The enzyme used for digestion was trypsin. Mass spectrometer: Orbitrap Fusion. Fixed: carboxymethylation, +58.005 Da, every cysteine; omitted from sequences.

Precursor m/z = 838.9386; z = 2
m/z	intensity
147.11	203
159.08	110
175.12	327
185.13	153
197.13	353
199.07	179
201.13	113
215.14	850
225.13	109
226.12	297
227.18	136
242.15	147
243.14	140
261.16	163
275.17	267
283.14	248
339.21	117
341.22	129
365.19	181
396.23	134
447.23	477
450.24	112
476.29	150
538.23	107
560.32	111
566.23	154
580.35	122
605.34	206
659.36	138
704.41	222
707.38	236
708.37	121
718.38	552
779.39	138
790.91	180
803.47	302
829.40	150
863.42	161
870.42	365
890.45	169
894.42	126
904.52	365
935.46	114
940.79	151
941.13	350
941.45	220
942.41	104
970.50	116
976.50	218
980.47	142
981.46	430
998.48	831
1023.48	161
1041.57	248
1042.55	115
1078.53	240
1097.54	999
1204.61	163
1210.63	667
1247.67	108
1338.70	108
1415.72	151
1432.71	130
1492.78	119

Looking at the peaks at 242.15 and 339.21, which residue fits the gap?
The gap equals 97.06 and corresponds to proline (P), which has a residue mass of 97.05.

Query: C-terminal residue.
Lysine [K].

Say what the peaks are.
147.11,y1+
275.17,y3+
447.23,y5+
560.32,y6+
707.38,y7+
870.42,y8+
998.48,y9+
1097.54,y10+
1210.63,y11+
1338.70,y12+
718.38,y13++
1492.78,y14+
185.13,b2+
242.15,b3+
339.21,b4+
580.35,b6+
201.13,y2-NH3+
980.47,y9-H2O+
981.46,y9-NH3+
450.24,b5-NH3+
226.12,internal-AGP
283.14,internal-GPQ
341.22,internal-QLV
396.23,internal-GPQL

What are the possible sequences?
LAGPQLVQM[Dioxidation]FIGDGAK
Estimated confidence: 90%

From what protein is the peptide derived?
26S proteasome regulatory subunit 6A (PSMC3, A0A8D1K0X0), residues 441 to 456; the same sequence is also encoded elsewhere (other genes: 6).

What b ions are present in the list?
b2, b3, b4 and b6.